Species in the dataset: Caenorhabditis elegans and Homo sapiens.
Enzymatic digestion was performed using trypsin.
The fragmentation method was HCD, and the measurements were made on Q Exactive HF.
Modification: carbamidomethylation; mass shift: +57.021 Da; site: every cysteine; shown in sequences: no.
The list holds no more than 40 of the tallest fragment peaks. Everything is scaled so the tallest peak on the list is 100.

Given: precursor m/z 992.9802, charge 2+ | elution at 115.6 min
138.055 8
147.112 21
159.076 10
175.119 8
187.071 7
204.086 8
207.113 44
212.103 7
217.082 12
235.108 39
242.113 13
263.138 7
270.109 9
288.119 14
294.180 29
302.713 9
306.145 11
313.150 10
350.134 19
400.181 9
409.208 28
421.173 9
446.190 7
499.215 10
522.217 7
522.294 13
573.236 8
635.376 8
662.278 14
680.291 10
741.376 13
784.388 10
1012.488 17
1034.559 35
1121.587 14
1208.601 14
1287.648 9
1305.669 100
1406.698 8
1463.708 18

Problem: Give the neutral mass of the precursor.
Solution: Computed: 1983.946 Da. Method: (m/z − 1.00728) × 2.

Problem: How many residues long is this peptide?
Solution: It has 19 residues.

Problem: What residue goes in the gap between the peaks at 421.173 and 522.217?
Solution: Peak-to-peak difference 101.044; matches threonine (T), residue mass 101.048.

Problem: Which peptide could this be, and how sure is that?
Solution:
  AYADTGTPSSPSNTLIDFK [99%]

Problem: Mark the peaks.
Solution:
ion	m/z
y1	147.112
TG internal	159.076
AD internal	187.071
a2	207.113
DT internal	217.082
b2	235.108
ADT-H2O internal	270.109
ADT internal	288.119
y2	294.180
b3	306.145
YAD internal	350.134
PSNT internal	400.181
y3	409.208
b4	421.173
b5	522.217
y4	522.294
y5	635.376
b7-H2O	662.278
b7	680.291
y9	1034.559
y10	1121.587
y11	1208.601
y12-H2O	1287.648
y12	1305.669
y13	1406.698